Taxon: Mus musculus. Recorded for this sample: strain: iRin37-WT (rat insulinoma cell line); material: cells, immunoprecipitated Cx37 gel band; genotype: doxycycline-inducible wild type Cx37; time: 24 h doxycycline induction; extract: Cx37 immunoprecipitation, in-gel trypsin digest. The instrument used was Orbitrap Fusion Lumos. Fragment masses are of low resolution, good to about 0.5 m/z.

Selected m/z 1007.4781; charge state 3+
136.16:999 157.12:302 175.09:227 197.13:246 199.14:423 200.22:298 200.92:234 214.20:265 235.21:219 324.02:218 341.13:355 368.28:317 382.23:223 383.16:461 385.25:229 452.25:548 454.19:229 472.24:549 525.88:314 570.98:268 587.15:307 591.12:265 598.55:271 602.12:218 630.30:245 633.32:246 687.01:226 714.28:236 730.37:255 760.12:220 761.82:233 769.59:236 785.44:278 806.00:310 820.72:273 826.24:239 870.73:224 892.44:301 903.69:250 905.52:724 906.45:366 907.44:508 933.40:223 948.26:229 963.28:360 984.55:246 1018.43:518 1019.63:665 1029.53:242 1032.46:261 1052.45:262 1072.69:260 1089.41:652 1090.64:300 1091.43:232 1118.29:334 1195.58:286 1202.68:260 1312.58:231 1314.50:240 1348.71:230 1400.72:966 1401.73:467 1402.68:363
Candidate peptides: unidentified
Measured neutral mass: 3019.412 Da